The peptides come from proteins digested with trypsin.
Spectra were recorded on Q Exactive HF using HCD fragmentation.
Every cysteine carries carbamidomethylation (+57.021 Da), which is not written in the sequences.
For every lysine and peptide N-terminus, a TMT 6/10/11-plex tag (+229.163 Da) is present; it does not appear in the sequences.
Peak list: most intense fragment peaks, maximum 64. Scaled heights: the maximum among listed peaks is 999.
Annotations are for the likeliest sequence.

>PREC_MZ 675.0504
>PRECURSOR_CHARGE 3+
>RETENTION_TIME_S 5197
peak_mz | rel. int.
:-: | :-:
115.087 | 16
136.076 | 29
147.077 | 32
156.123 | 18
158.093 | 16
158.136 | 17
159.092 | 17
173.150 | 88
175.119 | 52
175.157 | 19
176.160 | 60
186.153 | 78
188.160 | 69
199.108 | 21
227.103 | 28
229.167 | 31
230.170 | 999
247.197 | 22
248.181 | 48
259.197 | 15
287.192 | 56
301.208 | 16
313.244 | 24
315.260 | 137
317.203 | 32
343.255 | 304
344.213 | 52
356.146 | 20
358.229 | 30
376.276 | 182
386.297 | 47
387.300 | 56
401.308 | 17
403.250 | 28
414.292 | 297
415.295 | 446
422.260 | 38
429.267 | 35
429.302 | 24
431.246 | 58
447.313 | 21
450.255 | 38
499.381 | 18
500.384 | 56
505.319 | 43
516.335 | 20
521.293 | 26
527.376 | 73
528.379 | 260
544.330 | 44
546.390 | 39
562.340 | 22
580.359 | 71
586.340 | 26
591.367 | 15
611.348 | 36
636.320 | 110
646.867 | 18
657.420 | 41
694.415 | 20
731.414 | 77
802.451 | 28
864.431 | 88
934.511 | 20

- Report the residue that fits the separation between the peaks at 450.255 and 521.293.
  The step is 71.038; alanine (A) has residue mass 71.037 and matches it.

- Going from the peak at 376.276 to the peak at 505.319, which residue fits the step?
  The difference is 129.043, which corresponds to glutamate (E), residue mass 129.043.

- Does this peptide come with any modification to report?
  None.

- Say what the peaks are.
  - 376.276: y1
- 505.319: y2
- 731.414: y4
- 802.451: y5
- 580.359: y6(2+)
- 694.415: y8(2+)
- 287.192: b1
- 450.255: b2
- 521.293: b3
- 636.320: b4
- 864.431: b6
- 611.348: b7(2+)
- 646.867: b8(2+)
- 259.197: a1
- 422.260: a2
- 136.076: Imm-Y
- 230.170: cleaved tag

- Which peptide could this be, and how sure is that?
  GYADIDKAPEEK - confident

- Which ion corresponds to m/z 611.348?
  Ion b7(2+) is the peak at m/z 611.348: the first 7 residues (GYADIDK), charge 2+.

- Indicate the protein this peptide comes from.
  Elongation factor Tu (EHUX00137_LOCUS33847, A0A7S3T9E4), residues 78 to 89.